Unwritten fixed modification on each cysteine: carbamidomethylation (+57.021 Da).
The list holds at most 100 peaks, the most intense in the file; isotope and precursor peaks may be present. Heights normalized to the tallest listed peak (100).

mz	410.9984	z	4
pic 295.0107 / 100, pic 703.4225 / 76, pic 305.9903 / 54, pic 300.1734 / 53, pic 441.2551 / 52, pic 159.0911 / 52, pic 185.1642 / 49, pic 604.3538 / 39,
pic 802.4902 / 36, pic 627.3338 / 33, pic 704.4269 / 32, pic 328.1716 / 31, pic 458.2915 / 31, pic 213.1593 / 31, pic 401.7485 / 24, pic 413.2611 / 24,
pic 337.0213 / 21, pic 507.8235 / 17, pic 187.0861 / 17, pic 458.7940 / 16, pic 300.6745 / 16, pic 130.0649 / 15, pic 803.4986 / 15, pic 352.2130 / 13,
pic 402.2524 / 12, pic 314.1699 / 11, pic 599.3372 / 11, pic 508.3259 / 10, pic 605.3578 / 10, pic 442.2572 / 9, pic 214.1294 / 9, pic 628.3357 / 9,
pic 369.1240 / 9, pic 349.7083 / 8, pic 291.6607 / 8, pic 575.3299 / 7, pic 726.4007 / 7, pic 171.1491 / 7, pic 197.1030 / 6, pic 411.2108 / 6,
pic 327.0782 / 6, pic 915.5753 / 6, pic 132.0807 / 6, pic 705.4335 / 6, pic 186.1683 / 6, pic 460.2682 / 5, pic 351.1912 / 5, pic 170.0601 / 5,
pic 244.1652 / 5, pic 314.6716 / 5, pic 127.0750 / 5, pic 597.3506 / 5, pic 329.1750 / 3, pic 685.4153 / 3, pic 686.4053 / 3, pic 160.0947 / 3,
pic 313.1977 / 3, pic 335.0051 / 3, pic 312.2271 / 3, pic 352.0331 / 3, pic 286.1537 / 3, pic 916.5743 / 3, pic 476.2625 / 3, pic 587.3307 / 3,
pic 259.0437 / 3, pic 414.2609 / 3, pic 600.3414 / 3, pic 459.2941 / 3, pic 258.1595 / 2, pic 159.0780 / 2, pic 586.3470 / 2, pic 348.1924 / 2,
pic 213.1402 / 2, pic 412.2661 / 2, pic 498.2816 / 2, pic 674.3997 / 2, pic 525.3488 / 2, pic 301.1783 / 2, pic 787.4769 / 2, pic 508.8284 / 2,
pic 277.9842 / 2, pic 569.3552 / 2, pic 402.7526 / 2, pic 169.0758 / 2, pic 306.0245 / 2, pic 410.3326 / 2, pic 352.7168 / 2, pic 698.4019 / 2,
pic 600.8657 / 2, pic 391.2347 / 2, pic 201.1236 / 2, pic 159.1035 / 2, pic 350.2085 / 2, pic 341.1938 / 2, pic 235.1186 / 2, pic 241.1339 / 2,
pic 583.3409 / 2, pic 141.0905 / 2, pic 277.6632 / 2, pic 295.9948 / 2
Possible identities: {"GRNLWVLVVGRFPK": "99%"}
Modifications: none; Calculated monoisotopic mass: 1639.9675 Da; Share of listed intensity explained: 69%; Source protein: Carboxypeptidase M (CPM, P14384); Position in protein: 54-67; Taxon: Homo sapiens; Observed mass: 1639.964 Da
Identified fragments: Imm-W at 159.0911, Imm-W iso1 at 160.0947, int. VL-28 at 185.1642, int. VL-28 iso1 at 186.1683, b2-17 at 197.1030, int. VL at 213.1593, b2 at 214.1294, y2 at 244.1652, int. WV-28 at 258.1595, int. WV at 286.1537, a3 at 300.1734, a3 iso1 at 301.1783, int. VLV at 312.2271, int. VGR at 313.1977, b5^2+ at 314.1699, b5^2+ iso1 at 314.6716, b3 at 328.1716, b3 iso1 at 329.1750, y6^2+ at 352.2130, y6^2+ iso1 at 352.7168, y3 at 391.2347, y7^2+ at 401.7485, y7^2+ iso1 at 402.2524, y7^2+ iso2 at 402.7526, int. VVGR at 412.2661, a4 at 413.2611, a4 iso1 at 414.2609, b4 at 441.2551, b4 iso1 at 442.2572, y8^2+ at 458.2915, y8^2+ iso1 at 458.7940, y8^2+ iso2 at 459.2941, int. VGRF at 460.2682, y9^2+ at 507.8235, y9^2+ iso1 at 508.3259, y9^2+ iso2 at 508.8284, y5-17 at 587.3307, a5 at 599.3372, a5 iso1 at 600.3414, y10^2+ at 600.8657, y5 at 604.3538, y5 iso1 at 605.3578, b5 at 627.3338, b5 iso1 at 628.3357, a6 at 698.4019, y6 at 703.4225, y6 iso1 at 704.4269, y6 iso2 at 705.4335, b6 at 726.4007, y7 at 802.4902, y7 iso1 at 803.4986, y8 at 915.5753, y8 iso1 at 916.5743

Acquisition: The biological source of the sample is Homo sapiens. The digesting enzyme was trypsin. Fragmentation was carried out by HCD.